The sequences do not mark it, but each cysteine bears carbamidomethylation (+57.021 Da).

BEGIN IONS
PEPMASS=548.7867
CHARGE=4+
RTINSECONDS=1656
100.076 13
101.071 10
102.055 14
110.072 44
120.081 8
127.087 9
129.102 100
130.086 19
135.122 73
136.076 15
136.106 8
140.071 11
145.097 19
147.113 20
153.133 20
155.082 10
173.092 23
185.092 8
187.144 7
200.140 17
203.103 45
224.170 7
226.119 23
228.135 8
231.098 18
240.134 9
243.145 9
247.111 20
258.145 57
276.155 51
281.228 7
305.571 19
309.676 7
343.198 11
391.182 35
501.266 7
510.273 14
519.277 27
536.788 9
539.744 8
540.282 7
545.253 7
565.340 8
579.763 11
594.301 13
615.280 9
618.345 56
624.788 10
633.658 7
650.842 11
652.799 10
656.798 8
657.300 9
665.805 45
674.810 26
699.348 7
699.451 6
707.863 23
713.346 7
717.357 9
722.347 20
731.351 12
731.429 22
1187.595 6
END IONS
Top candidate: ATNKYGTDHTSATLIVKDEK
Conf.: good, 90%
Modified residues: none
Mass error: +2.6 ppm
Explained intensity: 57%
Bond coverage: 9 of 19
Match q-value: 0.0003
Protein: Titin (Ttn, A2ASS6)
Residues: 1785-1804
Protein's organism: Mus musculus
Measured neutral mass: 2191.118 Da
Order not fixed by the main ion series: A1-T2, N3-T10, S11-T13
Fragment matches: y1-H2O = 129.10, y2-H2O = 258.15, y5 = 618.35, y2 = 276.16, b13-H2O²⁺ = 665.81, imm H = 110.07, y3 = 391.18, y4 = 519.28, b13²⁺ = 674.81, b2 = 173.09, y6 = 731.43, y1 = 147.11, b14-H2O²⁺ = 722.35, y1-NH3 = 130.09, a2 = 145.10, imm Y = 136.08, imm E = 102.06, b14²⁺ = 731.35, int. VKD = 343.20, b11-H2O²⁺ = 579.76, b2-H2O = 155.08, b12-H2O²⁺ = 615.28, int. NK = 243.15, b10²⁺ = 545.25, y5²⁺ = 309.68, y4-H2O = 501.27

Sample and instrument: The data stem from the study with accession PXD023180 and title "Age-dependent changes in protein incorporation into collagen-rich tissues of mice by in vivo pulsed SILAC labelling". The analysed material came from Mus musculus. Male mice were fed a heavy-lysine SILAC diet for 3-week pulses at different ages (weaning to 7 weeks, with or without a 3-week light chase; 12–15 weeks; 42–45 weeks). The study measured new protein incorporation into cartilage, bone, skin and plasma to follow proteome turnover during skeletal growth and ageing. The sample: treatment: pulsed SILAC heavy lysine diet. Cleavage enzyme: trypsin. Peptides were fragmented with HCD.